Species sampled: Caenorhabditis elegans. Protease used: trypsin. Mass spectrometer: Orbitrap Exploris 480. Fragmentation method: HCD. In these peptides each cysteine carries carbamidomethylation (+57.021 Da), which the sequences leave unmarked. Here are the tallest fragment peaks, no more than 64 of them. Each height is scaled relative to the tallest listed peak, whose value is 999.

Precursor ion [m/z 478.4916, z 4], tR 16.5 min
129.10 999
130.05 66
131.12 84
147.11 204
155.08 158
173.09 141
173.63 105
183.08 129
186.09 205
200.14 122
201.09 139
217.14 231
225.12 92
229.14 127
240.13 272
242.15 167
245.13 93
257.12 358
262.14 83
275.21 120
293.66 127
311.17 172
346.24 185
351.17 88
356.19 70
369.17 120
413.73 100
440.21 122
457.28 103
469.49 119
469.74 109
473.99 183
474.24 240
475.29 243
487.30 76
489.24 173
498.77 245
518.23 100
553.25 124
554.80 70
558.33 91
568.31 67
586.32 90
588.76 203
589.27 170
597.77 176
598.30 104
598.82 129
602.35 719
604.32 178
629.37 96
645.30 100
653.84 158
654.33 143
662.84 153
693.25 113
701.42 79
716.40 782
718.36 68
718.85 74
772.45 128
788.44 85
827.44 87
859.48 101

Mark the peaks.
147.11 y1 | 275.21 y2 | 346.24 y3 | 173.63 y3++ | 475.29 y4 | 604.32 y5 | 788.44 y7 | 859.48 y8 | 498.77 y9++ | 662.84 y12++ | 597.77 b11++ | 129.10 y1-H2O | 457.28 y4-H2O | 229.14 y4-H2O++ | 586.32 y5-H2O | 293.66 y5-H2O++ | 653.84 y12-H2O++ | 654.33 y12-NH3++ | 718.36 y13-H2O++ | 718.85 y13-NH3++ | 240.13 b2-H2O | 369.17 b3-H2O | 440.21 b4-H2O | 553.25 b10-H2O++ | 588.76 b11-H2O++ | 645.30 b12-H2O++ | 473.99 precursor-H2O++++ | 474.24 precursor-NH3++++

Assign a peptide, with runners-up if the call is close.
EKEAEEAQHAALEEAKK
Confidence in the match: firm, 99%
Lower-ranked matches: none found

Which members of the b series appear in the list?
b11.

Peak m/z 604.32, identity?
The signal at m/z 604.32 corresponds to y5, namely the last 5 residues (EEAKK), charge 1+.

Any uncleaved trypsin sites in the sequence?
2: after K2 and K16.

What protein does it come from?
Asparagine--tRNA ligase, cytoplasmic (nars-1, Q19722), residues 80 to 96.